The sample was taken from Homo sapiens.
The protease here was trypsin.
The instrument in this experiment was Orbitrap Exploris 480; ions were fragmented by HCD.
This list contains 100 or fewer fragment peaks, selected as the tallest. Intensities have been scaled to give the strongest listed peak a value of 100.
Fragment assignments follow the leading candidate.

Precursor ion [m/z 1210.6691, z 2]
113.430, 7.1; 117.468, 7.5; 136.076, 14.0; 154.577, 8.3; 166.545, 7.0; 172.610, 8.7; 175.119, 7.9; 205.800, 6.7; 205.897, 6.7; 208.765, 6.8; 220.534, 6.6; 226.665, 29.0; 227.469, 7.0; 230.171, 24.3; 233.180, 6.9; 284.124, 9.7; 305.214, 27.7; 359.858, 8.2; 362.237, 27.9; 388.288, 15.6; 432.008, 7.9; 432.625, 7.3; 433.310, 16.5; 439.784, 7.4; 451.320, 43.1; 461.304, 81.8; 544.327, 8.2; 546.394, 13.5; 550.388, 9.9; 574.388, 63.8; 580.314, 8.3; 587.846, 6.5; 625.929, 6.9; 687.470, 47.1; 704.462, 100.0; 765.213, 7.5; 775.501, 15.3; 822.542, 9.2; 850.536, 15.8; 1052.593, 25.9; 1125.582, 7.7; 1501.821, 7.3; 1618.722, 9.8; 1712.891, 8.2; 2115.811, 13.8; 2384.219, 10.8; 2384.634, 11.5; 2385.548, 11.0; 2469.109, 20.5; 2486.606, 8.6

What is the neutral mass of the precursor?
Taking the proton mass 1.00728 off the m/z and then multiplying by 2 gives 2419.324 Da.

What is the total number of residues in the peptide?
17 residues in total.

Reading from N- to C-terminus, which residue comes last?
Lysine, K.

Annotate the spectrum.
451.320 y(1) | 550.388 y(2) | 704.462 y(4) | 775.501 y(5) | 362.237 b(1) | 461.304 b(2) | 574.388 b(3) | 687.470 b(4) | 850.536 b(5) | 1052.593 b(7) | 433.310 a(2) | 546.394 a(3) | 822.542 a(5) | 284.124 internal DPA | 136.076 imm Y | 305.214 tag ion

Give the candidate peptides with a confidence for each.
1) (tmtpro)-GVILYSDPADYFAPGVK(tmtpro) | near certain

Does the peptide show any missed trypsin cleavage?
The peptide contains none.

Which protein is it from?
Glutamate carboxypeptidase 2 (FOLH1, Q04609), residues 224 to 240.

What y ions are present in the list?
y1, y2, y4 and y5.

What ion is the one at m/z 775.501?
The identity of the m/z 775.501 peak is y(5): the last 5 residues (APGVK), charge 1+.